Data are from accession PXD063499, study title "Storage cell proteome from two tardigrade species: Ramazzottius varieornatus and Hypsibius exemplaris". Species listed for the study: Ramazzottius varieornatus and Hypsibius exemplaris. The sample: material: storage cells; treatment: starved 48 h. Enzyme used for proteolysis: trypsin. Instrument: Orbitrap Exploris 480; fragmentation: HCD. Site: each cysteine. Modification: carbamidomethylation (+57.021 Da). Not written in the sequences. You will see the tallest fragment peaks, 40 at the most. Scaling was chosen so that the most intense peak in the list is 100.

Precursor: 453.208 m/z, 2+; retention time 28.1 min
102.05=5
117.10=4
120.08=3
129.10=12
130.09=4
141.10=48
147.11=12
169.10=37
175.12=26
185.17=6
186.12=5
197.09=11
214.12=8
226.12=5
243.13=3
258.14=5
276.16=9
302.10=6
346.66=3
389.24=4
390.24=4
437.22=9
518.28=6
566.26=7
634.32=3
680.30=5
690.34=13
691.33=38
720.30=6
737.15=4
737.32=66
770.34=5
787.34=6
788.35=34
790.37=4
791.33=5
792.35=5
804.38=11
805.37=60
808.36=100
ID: PAGNEFDR
ID confidence: 99%
Monoisotopic mass: 904.4039 Da
Intensity explained: 53%
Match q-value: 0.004
Protein match: Glycine--tRNA ligase (RvY_09572-1, A0A1D1VBZ8)
Protein positions: 119-126
Protein's organism: Ramazzottius varieornatus
Stretches of unproven order: F6-D7
Peak labels: immonium E = 102.05 | immonium F = 120.08 | a2 = 141.10 | b2 = 169.10 | y1 = 175.12 | b3 = 226.12 | y3 = 437.22 | y4 = 566.26 | y5 = 680.30 | y6-NH3 = 720.30 | y6 = 737.32 | y7-NH3 = 791.33 | y7 = 808.36